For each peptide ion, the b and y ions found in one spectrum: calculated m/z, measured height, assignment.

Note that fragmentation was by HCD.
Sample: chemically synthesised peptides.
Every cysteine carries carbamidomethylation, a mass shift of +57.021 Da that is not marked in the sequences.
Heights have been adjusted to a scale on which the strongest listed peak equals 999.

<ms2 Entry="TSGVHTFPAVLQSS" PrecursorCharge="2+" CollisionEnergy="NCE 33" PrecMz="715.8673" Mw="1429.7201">
<mass>106.050 189.087 193.082 246.108 321.140 365.680 414.206 434.225 449.725 482.236 499.259 533.293 555.801 583.283 663.346 701.383 730.352 827.405 898.442 949.499 997.510 1110.594 1238.653</mass>
<ab>124 17 187 13 154 17 61 32 142 197 136 10 29 275 17 27 573 41 719 8 999 309 45</ab>
<assignment>"y1" "b2" "y2" "b3" "y3" "b7 2+" "b8 2+" "y4" "b9 2+" "b5" "b10 2+" "y5" "b11 2+" "b6" "b13 2+" "y7" "b7" "b8" "b9" "y9" "b10" "b11" "b12"</assignment>
</ms2>

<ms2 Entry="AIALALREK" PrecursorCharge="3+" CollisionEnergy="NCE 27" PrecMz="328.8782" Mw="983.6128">
<mass>147.113 185.128 256.166 273.174 276.155 308.692 365.235 369.250 400.753 432.257 457.295 545.341 616.378 729.462 800.499</mass>
<ab>17 316 33 4 7 121 211 4 278 54 27 215 999 141 51</ab>
<assignment>"y1" "b2" "b3" "y4 2+" "y2" "y5 2+" "y6 2+" "b4" "y7 2+" "y3" "y8 2+" "y4" "y5" "y6" "y7"</assignment>
</ms2>

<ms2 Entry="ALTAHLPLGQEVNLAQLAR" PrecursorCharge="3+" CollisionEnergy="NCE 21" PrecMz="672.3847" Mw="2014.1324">
<mass>175.119 185.128 244.153 246.156 279.672 286.176 336.214 352.708 357.213 359.240 393.235 409.250 437.761 442.769 487.299 494.272 501.790 507.291 558.336 566.311 571.320 599.831 607.356 615.846 656.373 671.420 672.867 704.409 704.899 729.409 761.441 764.928 785.463 817.493 828.957 829.970 865.489 874.515 884.531 916.013 921.018 972.555 1002.573 1013.574 1131.616 1141.632 1198.654 1230.684 1344.727 1408.791 1457.811</mass>
<ab>125 82 8 164 7 13 24 11 3 135 86 11 18 121 292 35 230 36 883 999 40 25 191 360 9 297 449 22 45 513 15 104 917 177 64 40 18 91 229 99 35 4 112 116 201 5 7 62 22 6 3</ab>
<assignment>"y1" "b2" "y4 2+" "y2" "y5 2+" "b3" "y6 2+" "b7 2+" "b4" "y3" "y7 2+" "b8 2+" "b9 2+" "y8 2+" "y4" "b5" "b10 2+" "y9 2+" "y5" "b11 2+" "y10 2+" "y11 2+" "b6" "b12 2+" "y12 2+" "y6" "b13 2+" "b7" "y13 2+" "b14 2+" "y14 2+" "b15 2+" "y7" "b8" "b16 2+" "y15 2+" "y16 2+" "b9" "y8" "y17 2+" "b18 2+" "y18 2+" "b10" "y9" "b11" "y10" "y11" "b12" "b13" "y13" "b14"</assignment>
</ms2>

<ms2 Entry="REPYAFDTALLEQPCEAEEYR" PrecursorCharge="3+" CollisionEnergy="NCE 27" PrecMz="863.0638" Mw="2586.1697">
<mass>175.119 338.182 490.727 526.246 527.219 546.267 582.788 596.267 617.304 639.330 667.305 703.851 764.373 879.400 956.378 980.447 1051.484 1053.431 1164.568 1181.489 1277.652 1310.532 1406.695 1534.754</mass>
<ab>130 58 186 263 404 49 181 75 69 90 119 61 79 116 82 98 403 999 415 234 116 202 120 99</ab>
<assignment>"y1" "y2" "b8 2+" "b9 2+" "y8 2+" "b4" "b10 2+" "y4" "b5" "b11 2+" "y5" "b12 2+" "b6" "b7" "y7" "b8" "b9" "y8" "b10" "y9" "b11" "y10" "b12" "b13"</assignment>
</ms2>

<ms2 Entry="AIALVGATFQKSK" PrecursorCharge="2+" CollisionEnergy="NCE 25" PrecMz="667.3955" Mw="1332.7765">
<mass>147.113 185.128 234.145 256.166 362.240 369.250 468.318 483.274 490.298 525.340 539.816 575.335 596.377 631.877 637.367 697.424 738.414 809.452 866.473 965.541 972.551 1078.625 1100.646 1149.663 1187.678</mass>
<ab>30 166 68 438 53 363 157 77 14 26 184 459 40 32 54 9 117 116 999 505 13 117 14 180 26</ab>
<assignment>"y1" "b2" "y2" "b3" "y3" "b4" "b5" "y9 2+" "y4" "b6" "y10 2+" "y11 2+" "b7" "y12 2+" "y5" "b8" "y6" "y7" "y8" "y9" "b10" "y10" "b11" "y11" "b12"</assignment>
</ms2>

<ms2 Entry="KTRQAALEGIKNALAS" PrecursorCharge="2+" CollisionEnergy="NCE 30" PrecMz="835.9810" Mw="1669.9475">
<mass>177.087 386.251 449.759 478.270 514.310 534.812 585.347 598.859 603.346 655.881 656.384 691.399 716.430 721.410 747.941 769.468 771.934 783.460 898.510 902.494 955.532 1068.616 1086.615 1196.711 1310.754</mass>
<ab>33 91 39 143 27 117 89 184 175 373 257 991 27 26 999 344 31 867 345 34 202 511 69 223 29</ab>
<assignment>"y2" "b3" "b8 2+" "b9 2+" "b4" "b10 2+" "b5" "b11 2+" "y6" "b12 2+" "b6" "b13 2+" "y7" "y14 2+" "b14 2+" "b7" "y15 2+" "b15 2+" "b8" "y9" "b9" "b10" "y11" "b11" "b12"</assignment>
</ms2>

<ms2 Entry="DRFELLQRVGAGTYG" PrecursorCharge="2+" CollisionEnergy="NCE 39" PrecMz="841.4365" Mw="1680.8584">
<mass>239.103 272.135 340.150 419.204 451.740 525.230 529.791 548.246 607.836 624.299 661.330 722.389 774.414 780.400 783.923 902.473 908.458 1021.543 1134.627 1263.669 1410.738</mass>
<ab>497 329 58 49 27 24 204 275 32 24 253 38 323 132 999 163 209 317 305 172 171</ab>
<assignment>"y2" "b2" "y3" "b3" "b7 2+" "y6" "b8 2+" "b4" "b10 2+" "y7" "b5" "b13 2+" "b6" "y8" "y14 2+" "b7" "y9" "y10" "y11" "y12" "y13"</assignment>
</ms2>